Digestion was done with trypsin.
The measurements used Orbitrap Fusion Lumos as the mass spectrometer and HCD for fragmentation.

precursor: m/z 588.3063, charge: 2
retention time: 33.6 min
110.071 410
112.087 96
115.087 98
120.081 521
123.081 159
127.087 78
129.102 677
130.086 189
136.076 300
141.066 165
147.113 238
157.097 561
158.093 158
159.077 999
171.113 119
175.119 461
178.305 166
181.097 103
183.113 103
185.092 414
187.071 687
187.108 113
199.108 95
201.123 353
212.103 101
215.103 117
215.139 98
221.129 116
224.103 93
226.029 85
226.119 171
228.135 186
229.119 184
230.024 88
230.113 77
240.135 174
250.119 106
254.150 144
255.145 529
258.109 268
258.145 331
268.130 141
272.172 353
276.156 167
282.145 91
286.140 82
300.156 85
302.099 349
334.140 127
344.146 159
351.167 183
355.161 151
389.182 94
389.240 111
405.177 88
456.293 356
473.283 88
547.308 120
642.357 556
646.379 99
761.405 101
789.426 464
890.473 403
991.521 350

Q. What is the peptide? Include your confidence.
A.
1. SPTTFGEALPR (prob. 0.99)

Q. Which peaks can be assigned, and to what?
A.
* 157.10 = a2
* 642.36 = y6
* 255.15 = y2-NH3
* 120.08 = imm(F)
* 789.43 = y7
* 175.12 = y1
* 185.09 = b2
* 890.47 = y8
* 456.29 = y4
* 272.17 = y2
* 991.52 = y9
* 258.15 = a3
* 258.11 = internal GEA
* 158.09 = y1-NH3
* 268.13 = b3-H2O
* 334.14 = internal FGE
* 112.09 = imm(R-NH3)
* 282.15 = internal PTT-H2O
* 405.18 = internal FGEA
* 300.16 = internal PTT
* 286.14 = b3